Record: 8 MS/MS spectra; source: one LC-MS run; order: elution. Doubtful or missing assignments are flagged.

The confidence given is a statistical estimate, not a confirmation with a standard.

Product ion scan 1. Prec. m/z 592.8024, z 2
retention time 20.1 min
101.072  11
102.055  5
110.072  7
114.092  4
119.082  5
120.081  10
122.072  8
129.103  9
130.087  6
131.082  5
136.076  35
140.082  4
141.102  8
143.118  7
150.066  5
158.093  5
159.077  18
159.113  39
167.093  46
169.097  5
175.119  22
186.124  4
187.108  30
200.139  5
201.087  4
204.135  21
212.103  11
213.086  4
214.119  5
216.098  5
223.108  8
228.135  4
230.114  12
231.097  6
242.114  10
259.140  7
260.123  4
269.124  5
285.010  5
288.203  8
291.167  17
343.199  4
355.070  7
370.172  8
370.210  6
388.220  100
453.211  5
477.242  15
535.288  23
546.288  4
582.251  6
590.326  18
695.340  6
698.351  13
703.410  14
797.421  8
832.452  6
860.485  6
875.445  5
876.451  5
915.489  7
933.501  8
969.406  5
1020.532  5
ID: YSTELLSSQR at M+1 (prob. 0.99)
Bonds covered: 7 of 9
Precursor neutral mass: 1183.590 Da (M+1 peak)
Labelled peaks: immonium Y 136.076; y1 175.119; y5 590.326; y4 477.242; y6 703.410; immonium Q 101.072; y8 933.501; a2 223.108; y8-18 915.489; y7 832.452; y9 1020.532; immonium E 102.055; y1-17 158.093

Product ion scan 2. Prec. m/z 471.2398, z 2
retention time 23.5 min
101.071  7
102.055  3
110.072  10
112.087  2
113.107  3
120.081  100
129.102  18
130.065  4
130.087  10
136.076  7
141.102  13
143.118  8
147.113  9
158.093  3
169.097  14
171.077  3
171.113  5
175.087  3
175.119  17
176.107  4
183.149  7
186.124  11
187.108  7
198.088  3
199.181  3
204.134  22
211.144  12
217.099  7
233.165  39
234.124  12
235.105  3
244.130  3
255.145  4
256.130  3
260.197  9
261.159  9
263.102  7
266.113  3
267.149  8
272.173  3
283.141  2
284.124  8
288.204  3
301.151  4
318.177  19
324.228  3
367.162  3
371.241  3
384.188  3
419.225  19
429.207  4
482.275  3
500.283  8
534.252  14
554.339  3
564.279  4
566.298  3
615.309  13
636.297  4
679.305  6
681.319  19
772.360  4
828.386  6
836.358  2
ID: unidentified
Precursor neutral mass: 940.465 Da

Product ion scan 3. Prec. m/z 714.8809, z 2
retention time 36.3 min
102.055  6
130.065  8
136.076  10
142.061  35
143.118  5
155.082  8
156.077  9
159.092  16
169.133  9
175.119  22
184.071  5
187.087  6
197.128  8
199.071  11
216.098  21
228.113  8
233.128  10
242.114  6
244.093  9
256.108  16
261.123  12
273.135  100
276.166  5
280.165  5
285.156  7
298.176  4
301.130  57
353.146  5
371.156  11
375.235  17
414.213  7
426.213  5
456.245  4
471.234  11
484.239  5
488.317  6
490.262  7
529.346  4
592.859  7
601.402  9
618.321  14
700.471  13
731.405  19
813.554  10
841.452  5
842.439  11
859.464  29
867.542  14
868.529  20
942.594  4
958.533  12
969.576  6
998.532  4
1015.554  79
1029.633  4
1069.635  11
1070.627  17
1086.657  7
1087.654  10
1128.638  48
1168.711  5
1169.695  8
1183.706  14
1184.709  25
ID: [+57.0215]-GWLGVQIQDVTR (prob. 0.70)
Precursor neutral mass: 1427.747 Da
Labelled peaks: a2 273.135; y9 1015.554; b2 301.130; y10 1128.638; y7 859.464; y1 175.119; internal QD-28 216.098; y6 731.405; y3 375.235; immonium W 159.092; y5 618.321; y8 958.533; b4 471.234; y7-17 842.439; internal QD 244.093; y4 490.262; internal GVQ 285.156; b3 414.213; y2 276.166; y7-18 841.452; internal IQDV 456.245; y9-17 998.532

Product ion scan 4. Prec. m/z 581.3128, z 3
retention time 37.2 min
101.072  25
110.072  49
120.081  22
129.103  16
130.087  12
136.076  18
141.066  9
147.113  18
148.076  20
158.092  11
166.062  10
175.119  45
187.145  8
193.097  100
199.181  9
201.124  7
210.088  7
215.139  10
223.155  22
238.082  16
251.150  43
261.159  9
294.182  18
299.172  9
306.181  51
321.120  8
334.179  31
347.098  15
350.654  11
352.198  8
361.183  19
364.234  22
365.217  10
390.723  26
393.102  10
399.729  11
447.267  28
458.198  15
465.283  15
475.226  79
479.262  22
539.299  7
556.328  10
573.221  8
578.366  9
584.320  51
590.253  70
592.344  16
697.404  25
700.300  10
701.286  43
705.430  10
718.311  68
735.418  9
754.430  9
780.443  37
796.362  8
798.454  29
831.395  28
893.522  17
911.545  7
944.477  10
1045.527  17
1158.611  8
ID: [+57.0215]-YLIHITLLQDNGER (prob. 0.70)
Precursor neutral mass: 1740.917 Da
Labelled peaks: a1 193.097; y4 475.226; y5 590.253; y6 718.311; a2 306.181; b4 584.320; immonium H 110.072; y1 175.119; internal IH 251.150; y6-17 701.286; b6-18 780.443; b2 334.179; b6 798.454; y7 831.395; b6-18(2+) 390.723; b5 697.404; immonium Q 101.072; internal IH-28 223.155; internal LIH 364.234; y3 361.183; immonium Y 136.076; y9 1045.527; b7-18 893.522; y4-17 458.198; internal IHIT 465.283; y1-17 158.092; y6-18(2+) 350.654; b6(2+) 399.729; y8 944.477; internal IT 215.139; y6-18 700.300; a4 556.328; internal IT-28 187.145; y5-17 573.221; internal HIT 352.198; y10 1158.611

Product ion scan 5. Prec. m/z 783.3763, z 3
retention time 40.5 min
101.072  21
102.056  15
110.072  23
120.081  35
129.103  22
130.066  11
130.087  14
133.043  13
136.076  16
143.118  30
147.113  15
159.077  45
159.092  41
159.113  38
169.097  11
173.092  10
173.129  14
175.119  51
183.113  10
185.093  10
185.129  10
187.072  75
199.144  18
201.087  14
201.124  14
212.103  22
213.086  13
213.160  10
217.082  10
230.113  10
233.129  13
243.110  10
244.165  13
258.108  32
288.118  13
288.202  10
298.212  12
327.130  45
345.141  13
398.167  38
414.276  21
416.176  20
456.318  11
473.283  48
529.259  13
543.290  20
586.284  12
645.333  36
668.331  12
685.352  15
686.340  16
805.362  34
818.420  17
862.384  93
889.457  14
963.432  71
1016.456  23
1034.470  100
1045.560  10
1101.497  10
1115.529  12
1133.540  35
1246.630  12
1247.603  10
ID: DAASALGVSEAELVATGC[+57.0215]GDNAIR at M+1 (prob. 0.99)
Bonds covered: 17 of 23
Precursor neutral mass: 2347.107 Da (M+1 peak)
Labelled peaks: y10 1034.470; y8 862.384; b2 187.072; y9 963.432; y1 175.119; y4 473.283; a2 159.077; b4-18 327.130; b5-18 398.167; y6 645.333; y11 1133.540; y7 805.362; b3 258.108; y10-18 1016.456; b5 416.176; b8 685.352; immonium E 102.056; internal EA 201.087; immonium C(cam) 133.043; internal SEA 288.118; b6 529.259; b4 345.141; y12 1246.630; b7 586.284; y11-18 1115.529; y2 288.202; internal AT 173.092; internal SE 217.082; a3 230.113; internal AL 185.129; b12 1101.497; internal LV 213.160

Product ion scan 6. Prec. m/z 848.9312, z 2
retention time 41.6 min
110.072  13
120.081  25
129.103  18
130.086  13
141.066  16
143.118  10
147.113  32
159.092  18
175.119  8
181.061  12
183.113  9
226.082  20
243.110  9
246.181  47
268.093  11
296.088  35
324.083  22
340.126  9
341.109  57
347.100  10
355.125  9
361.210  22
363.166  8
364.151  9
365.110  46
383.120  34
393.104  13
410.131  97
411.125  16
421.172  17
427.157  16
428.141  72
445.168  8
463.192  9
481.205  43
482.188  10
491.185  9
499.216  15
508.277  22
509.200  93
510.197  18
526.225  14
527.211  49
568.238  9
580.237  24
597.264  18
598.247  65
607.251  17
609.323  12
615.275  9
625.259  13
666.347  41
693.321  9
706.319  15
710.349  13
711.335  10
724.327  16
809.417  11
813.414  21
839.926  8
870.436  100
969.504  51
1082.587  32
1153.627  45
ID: not identified
Precursor neutral mass: 1695.848 Da

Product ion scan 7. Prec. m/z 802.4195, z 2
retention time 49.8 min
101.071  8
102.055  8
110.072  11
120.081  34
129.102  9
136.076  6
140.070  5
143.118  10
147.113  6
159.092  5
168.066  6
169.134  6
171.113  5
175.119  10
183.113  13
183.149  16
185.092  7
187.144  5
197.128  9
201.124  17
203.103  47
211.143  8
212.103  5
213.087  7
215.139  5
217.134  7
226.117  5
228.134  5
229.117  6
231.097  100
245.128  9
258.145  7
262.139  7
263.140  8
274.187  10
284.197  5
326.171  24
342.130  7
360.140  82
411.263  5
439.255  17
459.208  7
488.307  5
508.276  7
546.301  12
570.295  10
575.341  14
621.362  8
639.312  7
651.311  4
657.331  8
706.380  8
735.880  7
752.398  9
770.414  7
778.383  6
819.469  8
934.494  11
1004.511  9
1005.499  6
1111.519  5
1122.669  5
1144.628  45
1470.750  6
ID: TEEVPIDLMSLIDK at M+1 (prob. 0.99)
Bonds covered: 10 of 13
Precursor neutral mass: 1602.824 Da (M+1 peak)
Labelled peaks: b2 231.097; b3 360.140; a2 203.103; y10 1144.628; internal EVP 326.171; internal SL 201.124; internal EVPI 439.255; internal PI-28 183.149; y5 575.341; internal SL-18 183.113; y8 934.494; internal PIDLM 570.295; internal VP 197.128; y1-18 129.102; internal PI 211.143; immonium E 102.055; y7 819.469; y6 706.380; internal PIDLMS 657.331; y2 262.139; b3-18 342.130; b2-18 213.087; b4 459.208; internal EV 229.117; internal VP-28 169.134; y1 147.113; y4 488.307

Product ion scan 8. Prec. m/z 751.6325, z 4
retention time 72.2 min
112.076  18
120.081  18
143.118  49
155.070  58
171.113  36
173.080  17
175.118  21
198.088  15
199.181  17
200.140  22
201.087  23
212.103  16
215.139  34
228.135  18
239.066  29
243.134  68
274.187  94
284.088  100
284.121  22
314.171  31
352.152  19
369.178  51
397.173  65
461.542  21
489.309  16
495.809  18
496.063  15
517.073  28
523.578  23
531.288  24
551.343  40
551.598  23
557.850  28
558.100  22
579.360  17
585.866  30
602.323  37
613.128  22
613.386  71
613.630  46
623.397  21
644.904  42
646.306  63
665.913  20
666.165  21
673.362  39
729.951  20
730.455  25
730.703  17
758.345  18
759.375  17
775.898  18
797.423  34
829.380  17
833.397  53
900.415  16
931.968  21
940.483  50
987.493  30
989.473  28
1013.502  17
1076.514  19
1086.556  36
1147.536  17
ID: GGPADAAAFAALLEQSLSLAASGVC[+57.0215]AAAADVR at M+2 (prob. 0.90)
Bonds covered: 14 of 31
Precursor neutral mass: 3002.501 Da (M+2 peak)
Labelled peaks: y2 274.187; y8 833.397; y7 673.362; y6 602.323; y10 989.473; y5 531.288; internal PAD 284.121; y1 175.118; y11 1076.514; immonium F 120.081; b9 758.345; b10 829.380; b12 1013.502; y12 1147.536; b11 900.415; b3 212.103

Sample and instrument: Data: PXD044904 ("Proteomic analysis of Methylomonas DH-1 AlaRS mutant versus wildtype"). The sample was sourced from Methylomonas sp. Conditions of this sample: strain: DH-1; material: cells; medium: nitrate mineral salts medium with 20% methane. Proteins were digested with trypsin. The measurements used Q Exactive Plus as the mass spectrometer and HCD for fragmentation.